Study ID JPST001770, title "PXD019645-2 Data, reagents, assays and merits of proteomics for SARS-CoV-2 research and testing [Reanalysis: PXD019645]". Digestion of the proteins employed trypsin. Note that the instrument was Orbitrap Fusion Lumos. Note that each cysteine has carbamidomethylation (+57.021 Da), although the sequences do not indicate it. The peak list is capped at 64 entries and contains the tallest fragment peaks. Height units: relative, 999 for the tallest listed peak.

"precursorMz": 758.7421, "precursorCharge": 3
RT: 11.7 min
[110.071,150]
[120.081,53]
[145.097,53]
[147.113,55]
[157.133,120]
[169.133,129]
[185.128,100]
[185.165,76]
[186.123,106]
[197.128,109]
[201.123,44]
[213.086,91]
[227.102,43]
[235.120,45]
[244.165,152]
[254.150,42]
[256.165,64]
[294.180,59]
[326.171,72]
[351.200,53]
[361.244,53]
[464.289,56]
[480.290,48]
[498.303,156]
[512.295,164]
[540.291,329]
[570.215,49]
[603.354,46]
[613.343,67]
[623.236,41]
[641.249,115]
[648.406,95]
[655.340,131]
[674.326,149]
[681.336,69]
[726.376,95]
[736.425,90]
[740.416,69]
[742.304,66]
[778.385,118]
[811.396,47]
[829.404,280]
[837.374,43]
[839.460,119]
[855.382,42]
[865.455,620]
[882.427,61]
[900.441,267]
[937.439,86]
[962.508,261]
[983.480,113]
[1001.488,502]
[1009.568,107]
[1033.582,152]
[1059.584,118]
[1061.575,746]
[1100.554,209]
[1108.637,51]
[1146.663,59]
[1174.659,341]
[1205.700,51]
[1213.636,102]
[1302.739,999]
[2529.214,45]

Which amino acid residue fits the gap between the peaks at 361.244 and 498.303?
The spacing of 137.059 matches histidine (H), whose residue mass is 137.059.

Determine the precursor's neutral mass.
2273.204 Da, from (m/z − 1.00728) × 3.

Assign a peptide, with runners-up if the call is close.
ALAFHPVEPVLVTASEDHTLK
Posterior probability: 0.99

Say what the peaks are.
Imm-H at 110.071, Imm-F at 120.081, y(1) at 147.113, a(2) at 157.133, int. PV-CO at 169.133, b(2) at 185.128, int. PV at 197.128, int. VT at 201.123, int. EP at 227.102, int. HP at 235.120, b(3) at 256.165, int. PVE at 326.171, y(3) at 361.244, y(4)-H2O at 480.290, y(4) at 498.303, a(5) at 512.295, b(5) at 540.291, y(7)-H2O at 811.396, y(7) at 829.404, b(8) at 865.455, y(8)-H2O at 882.427, y(8) at 900.441, b(9) at 962.508, y(9)-H2O at 983.480, y(9) at 1001.488, a(10) at 1033.582, b(10) at 1061.575, y(10) at 1100.554, a(11) at 1146.663, b(11) at 1174.659, y(11) at 1213.636
Likely interfering peptide: NVPPVGILAPEANPK [z=2] - y(2) at 244.165, y(6) at 655.340, y(7) at 726.376, y(8) at 839.460, y(10) at 1009.568, y(11) at 1108.637, y(13) at 1302.739